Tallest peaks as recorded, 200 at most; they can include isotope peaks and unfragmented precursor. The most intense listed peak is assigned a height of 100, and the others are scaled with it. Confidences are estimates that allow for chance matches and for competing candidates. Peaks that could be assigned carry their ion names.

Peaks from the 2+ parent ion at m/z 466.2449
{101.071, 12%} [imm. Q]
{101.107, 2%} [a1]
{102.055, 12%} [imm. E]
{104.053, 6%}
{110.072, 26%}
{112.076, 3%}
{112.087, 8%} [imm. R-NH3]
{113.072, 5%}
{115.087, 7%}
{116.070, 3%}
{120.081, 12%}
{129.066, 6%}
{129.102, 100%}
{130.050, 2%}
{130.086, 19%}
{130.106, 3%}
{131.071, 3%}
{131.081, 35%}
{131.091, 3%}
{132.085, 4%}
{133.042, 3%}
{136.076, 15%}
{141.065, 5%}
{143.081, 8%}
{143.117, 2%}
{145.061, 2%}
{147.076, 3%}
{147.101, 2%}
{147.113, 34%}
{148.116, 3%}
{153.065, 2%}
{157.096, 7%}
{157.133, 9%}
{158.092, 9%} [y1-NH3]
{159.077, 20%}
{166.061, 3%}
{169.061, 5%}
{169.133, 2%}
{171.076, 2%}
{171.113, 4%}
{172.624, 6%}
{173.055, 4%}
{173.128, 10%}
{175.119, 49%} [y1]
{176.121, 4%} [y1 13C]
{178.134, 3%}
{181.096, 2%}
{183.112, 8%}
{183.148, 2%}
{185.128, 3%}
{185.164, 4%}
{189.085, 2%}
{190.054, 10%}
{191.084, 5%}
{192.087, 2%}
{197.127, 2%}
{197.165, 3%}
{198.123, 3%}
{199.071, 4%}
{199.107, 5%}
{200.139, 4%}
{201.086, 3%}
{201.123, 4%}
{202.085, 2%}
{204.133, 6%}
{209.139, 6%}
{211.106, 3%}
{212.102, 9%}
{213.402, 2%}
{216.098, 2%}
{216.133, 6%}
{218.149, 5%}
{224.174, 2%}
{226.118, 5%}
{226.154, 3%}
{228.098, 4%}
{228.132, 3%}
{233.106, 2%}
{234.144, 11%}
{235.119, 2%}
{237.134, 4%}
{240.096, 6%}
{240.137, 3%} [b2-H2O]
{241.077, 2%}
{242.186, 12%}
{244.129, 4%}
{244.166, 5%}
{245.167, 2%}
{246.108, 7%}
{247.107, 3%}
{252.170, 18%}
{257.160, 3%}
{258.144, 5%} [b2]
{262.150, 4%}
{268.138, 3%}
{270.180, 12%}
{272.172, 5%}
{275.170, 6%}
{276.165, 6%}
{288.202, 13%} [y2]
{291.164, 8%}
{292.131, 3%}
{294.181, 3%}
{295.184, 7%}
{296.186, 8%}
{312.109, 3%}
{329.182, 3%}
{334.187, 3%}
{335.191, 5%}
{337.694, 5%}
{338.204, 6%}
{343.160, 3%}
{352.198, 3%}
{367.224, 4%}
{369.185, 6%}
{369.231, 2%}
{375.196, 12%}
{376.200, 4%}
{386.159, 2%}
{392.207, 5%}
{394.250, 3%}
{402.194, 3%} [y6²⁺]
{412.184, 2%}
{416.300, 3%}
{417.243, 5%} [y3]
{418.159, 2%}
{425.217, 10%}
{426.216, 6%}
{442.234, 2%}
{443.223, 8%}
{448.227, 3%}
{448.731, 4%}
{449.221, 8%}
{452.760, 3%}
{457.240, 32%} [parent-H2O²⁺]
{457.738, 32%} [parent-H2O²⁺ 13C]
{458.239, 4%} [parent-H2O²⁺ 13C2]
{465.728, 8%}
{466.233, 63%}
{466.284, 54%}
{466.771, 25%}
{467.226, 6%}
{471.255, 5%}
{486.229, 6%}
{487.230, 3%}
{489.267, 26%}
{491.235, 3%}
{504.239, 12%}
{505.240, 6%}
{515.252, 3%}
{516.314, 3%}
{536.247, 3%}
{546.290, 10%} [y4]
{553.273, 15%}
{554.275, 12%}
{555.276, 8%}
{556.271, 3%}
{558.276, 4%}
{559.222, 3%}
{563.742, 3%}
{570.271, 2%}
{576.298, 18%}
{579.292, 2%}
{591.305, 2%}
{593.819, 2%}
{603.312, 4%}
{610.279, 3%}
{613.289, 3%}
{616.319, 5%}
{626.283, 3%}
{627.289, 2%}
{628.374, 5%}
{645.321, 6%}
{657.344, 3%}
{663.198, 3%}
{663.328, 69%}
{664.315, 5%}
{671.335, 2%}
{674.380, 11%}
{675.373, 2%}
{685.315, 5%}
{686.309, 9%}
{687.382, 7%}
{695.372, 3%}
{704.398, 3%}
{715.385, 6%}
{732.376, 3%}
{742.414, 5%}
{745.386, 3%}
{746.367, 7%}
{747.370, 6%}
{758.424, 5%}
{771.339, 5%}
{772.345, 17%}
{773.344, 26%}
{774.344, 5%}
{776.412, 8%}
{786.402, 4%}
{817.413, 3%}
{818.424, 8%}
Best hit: KEQEELR (probable, 90%)
Explained intensity: 13%; Bond coverage: 6 of 6; Protein match: GDP-fucose protein O-fucosyltransferase 2 (Pofut2, Q8VHI3); Neutral mass: 930.475 Da; Residues the ladder does not order: none

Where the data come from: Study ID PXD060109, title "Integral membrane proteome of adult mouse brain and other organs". Organism(s): Mus musculus. Digestion of the proteins employed trypsin.